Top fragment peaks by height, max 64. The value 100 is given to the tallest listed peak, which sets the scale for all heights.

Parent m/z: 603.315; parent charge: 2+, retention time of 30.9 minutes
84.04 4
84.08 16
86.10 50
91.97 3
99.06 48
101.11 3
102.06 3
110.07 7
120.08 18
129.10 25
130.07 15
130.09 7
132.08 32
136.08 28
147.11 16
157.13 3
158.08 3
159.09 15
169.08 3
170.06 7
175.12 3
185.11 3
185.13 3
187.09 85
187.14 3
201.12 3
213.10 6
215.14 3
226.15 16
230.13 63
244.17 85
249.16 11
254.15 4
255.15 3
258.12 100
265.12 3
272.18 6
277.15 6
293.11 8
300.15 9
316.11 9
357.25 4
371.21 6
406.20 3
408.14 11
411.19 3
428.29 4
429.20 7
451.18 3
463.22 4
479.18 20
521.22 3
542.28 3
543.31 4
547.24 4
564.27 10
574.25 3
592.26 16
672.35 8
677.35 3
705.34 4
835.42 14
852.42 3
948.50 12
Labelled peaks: 258.12 b2, 244.17 y2, 230.13 a2, 86.10 imm L/I, 136.08 imm Y, 129.10 y1-18, 479.18 internal YEDA, 84.08 imm K-17, 226.15 y2-18, 147.11 y1, 159.09 imm W, 835.42 y7, 948.50 y8, 408.14 internal YED, 249.16 internal LY-28, 300.15 internal DAI, 316.11 internal EDA, 293.11 internal YE, 672.35 y6, 429.20 internal EDAI, 130.09 y1-17, 277.15 internal LY, 371.21 b3, 84.04 imm E-18, 357.25 y3, 543.31 y5, 428.29 y4, 521.22 internal LYED, 185.13 internal AI, 102.06 imm E, 157.13 internal AI-28, 101.11 imm K, 265.12 internal YE-28, 406.20 internal LYE
ID: AWLYEDAIPK (95%)
Modifications: none
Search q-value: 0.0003
Precursor neutral mass: 1204.615 Da

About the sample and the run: enzyme=trypsin. Precursors were fragmented using HCD; instrument: Q Exactive.